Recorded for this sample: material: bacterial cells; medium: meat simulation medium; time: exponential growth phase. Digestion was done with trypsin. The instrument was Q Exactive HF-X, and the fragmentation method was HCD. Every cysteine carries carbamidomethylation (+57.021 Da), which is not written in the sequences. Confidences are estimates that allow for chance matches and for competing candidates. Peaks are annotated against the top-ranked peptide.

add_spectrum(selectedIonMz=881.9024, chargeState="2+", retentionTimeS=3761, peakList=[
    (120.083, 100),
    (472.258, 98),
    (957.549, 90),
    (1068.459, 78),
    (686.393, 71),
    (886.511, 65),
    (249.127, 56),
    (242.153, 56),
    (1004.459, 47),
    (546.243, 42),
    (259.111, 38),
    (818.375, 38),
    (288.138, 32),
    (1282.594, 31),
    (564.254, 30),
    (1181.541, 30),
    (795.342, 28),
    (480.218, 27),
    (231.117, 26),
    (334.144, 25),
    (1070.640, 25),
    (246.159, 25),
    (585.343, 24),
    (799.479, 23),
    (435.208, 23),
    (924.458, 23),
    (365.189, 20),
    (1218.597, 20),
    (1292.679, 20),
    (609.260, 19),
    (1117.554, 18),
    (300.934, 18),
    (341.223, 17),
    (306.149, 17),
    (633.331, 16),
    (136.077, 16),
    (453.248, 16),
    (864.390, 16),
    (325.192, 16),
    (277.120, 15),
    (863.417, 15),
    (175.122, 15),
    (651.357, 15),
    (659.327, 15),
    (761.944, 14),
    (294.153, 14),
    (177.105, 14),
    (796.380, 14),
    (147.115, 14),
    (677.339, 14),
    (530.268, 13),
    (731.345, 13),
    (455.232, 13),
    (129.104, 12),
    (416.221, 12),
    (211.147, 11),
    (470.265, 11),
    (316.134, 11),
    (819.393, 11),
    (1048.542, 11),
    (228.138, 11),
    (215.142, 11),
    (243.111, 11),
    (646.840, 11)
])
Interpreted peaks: imm F (120.083); y1-H2O (129.104); y1 (147.115); a2 (249.127); b2-H2O (259.111); b2 (277.120); y2 (294.153); a3 (306.149); b3-H2O (316.134); b3 (334.144); y3 (365.189); y4-CH4SO (416.221); y4 (480.218); b5-H2O (564.254); y5 (609.260); b6-H2O (677.339); y6-CH4SO (731.345); y6 (795.342); y7-CH4SO (818.375); b7-H2O (863.417); y8-CH4SO (1004.459); y8 (1068.459); y9 (1181.541); y10-CH4SO (1218.597); y10 (1282.594)
Putative peptide: EFGFTLWSWEDAM[+15.9949]K - 0.99
Elemental formula: C83H111N17O24S; Matched intensity: 43%; Measured neutral mass: 1761.790 Da